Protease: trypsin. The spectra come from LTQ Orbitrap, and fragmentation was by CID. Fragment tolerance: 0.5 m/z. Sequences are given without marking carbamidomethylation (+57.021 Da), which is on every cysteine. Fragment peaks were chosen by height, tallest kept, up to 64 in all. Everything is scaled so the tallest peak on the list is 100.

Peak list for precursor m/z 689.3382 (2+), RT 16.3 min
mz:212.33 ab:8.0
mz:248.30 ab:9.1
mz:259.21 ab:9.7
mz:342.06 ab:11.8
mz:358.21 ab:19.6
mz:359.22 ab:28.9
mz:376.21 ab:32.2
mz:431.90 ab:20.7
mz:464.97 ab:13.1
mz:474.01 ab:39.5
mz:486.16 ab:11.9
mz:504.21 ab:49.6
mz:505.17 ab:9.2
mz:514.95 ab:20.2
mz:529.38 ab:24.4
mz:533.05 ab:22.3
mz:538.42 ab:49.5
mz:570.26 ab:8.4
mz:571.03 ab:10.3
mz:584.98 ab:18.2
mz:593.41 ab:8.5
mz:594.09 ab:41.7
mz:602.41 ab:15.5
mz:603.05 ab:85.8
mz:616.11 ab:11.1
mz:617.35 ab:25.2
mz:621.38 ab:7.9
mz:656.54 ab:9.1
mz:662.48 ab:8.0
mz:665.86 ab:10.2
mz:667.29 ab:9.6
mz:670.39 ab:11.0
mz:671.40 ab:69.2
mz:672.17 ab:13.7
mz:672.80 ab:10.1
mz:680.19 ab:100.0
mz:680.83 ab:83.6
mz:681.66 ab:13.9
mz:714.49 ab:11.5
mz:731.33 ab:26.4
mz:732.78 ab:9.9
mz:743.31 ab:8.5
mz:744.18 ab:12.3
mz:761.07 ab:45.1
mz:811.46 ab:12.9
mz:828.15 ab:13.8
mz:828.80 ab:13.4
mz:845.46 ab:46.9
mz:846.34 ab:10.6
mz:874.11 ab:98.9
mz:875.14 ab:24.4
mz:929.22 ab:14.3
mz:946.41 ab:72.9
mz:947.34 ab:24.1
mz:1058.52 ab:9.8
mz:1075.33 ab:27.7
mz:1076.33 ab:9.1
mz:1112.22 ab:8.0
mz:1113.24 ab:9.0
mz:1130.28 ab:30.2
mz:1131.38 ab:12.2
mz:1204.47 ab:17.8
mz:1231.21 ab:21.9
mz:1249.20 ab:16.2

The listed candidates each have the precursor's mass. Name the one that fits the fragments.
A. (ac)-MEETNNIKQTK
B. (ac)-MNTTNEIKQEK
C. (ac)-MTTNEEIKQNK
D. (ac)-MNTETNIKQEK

Which one? A, (ac)-MEETNNIKQTK. b and y ions matched: 19 for A, 5 for B, 5 for C and 5 for D.

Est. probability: 99%
Annotated peaks: 376.21 -> y3 | 431.90 -> b3 | 474.01 -> y8^2 | 486.16 -> y4-H2O | 504.21 -> y4 | 505.17 -> y4+i | 514.95 -> b4-H2O | 533.05 -> b4 | 538.42 -> y9^2 | 603.05 -> y10^2 | 617.35 -> y5 | 680.19 -> precursor-H2O^2 | 731.33 -> y6 | 744.18 -> b6-NH3 | 761.07 -> b6 | 845.46 -> y7 | 846.34 -> y7+i | 874.11 -> b7 | 875.14 -> b7+i | 946.41 -> y8 | 947.34 -> y8+i | 1075.33 -> y9 | 1076.33 -> y9+i | 1130.28 -> b9 | 1131.38 -> b9+i | 1204.47 -> y10